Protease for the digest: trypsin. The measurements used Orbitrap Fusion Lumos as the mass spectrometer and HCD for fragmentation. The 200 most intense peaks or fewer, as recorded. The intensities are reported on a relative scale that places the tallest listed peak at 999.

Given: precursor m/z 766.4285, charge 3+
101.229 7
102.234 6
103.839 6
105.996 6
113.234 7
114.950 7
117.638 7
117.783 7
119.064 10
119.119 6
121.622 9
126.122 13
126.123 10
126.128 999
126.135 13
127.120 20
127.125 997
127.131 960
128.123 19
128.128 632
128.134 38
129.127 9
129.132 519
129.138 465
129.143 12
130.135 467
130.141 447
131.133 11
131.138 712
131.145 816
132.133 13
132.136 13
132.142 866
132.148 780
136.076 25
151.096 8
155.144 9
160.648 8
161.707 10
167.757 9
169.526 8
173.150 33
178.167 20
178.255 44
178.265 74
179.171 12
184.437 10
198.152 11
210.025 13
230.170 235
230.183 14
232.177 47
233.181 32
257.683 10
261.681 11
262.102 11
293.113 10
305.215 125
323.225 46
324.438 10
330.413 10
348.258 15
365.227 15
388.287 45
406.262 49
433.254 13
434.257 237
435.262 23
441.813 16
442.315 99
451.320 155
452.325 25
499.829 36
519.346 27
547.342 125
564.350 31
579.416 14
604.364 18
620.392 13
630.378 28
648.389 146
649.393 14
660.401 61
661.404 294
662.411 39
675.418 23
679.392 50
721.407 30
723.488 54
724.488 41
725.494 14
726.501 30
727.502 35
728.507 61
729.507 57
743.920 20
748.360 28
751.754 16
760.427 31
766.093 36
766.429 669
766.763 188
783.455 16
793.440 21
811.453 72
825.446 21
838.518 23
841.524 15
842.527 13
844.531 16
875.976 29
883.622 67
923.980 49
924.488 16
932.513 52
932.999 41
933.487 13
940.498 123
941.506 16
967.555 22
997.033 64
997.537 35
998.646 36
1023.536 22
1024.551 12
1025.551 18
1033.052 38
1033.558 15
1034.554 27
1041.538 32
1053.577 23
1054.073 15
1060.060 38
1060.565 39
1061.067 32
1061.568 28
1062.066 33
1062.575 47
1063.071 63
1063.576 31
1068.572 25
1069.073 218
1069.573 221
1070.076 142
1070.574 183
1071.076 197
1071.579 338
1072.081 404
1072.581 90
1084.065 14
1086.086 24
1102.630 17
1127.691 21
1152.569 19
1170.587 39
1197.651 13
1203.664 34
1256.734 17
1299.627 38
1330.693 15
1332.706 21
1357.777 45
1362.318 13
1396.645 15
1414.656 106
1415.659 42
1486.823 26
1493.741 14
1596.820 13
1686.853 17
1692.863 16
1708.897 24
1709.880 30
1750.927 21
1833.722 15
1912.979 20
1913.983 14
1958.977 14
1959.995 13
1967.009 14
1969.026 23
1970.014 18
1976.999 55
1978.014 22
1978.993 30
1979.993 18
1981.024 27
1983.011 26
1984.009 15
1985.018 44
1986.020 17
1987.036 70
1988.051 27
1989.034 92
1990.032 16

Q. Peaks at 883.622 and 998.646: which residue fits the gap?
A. The gap comes to 115.024. The residue that fits is aspartate (D), residue mass 115.027.

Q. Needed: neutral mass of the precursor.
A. 2296.264 Da, which is the difference m/z − 1.00728 multiplied by 3.

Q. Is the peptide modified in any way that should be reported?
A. Yes, the peptide has a TMTpro tag on the N-terminus, deamidation on Q5, a TMTpro tag on K10 and a TMTpro tag on K11.

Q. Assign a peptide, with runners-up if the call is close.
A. (+304.21)-ELTYQ(+0.98)TEEDK(+304.21)K(+304.21)
Match confidence: 99%

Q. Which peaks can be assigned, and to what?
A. 451.320 y1 +K(+304.21), 883.622 y2 +K(+304.21), 442.315 y2²⁺, 998.646 y3 +D, 499.829 y3²⁺, 1127.691 y4 +E, 564.350 y4²⁺, 1256.734 y5 +E, 1357.777 y6 +T, 679.392 y6²⁺, 1486.823 y7 +Q(+0.98), 743.920 y7²⁺, 825.446 y8²⁺ +Y, 1750.927 y9 +T, 875.976 y9²⁺, 932.513 y10²⁺ +L, 434.257 b1 +(+304.21)-E, 547.342 b2 +L, 648.389 b3 +T, 811.453 b4 +Y, 940.498 b5 +Q(+0.98), 1041.538 b6 +T, 1170.587 b7 +E, 1299.627 b8 +E, 1414.656 b9 +D, 923.980 b10²⁺ +K(+304.21), 630.378 b3-H2O, 793.440 b4-H2O, 1023.536 b6-H2O, 1152.569 b7-H2O, 1396.645 b9-H2O, 406.262 a1, 519.346 a2, 620.392 a3, 783.455 a4, 760.427 prec-H2O³⁺, 766.429 prec³⁺, 136.076 immonium Y, 305.215 cleaved tag, 126.122 reporter ion, 126.123 reporter ion, 126.128 reporter ion, 126.135 reporter ion, 127.120 reporter ion, 127.125 reporter ion, 127.131 reporter ion, 128.123 reporter ion, 128.128 reporter ion, 128.134 reporter ion, 129.127 reporter ion, 129.132 reporter ion, 129.138 reporter ion, 129.143 reporter ion, 130.135 reporter ion, 130.141 reporter ion, 131.133 reporter ion, 131.138 reporter ion, 131.145 reporter ion, 132.133 reporter ion, 132.136 reporter ion, 132.142 reporter ion, 132.148 reporter ion, 435.262 b1 13C, 452.325 y1 13C, 649.393 b3 13C, 766.763 prec³⁺ 13C, 924.488 b10²⁺ 13C, 941.506 b5 13C, 1415.659 b9 13C

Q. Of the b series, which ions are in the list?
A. b1, b2, b3, b4, b5, b6, b7, b8, b9 and b10.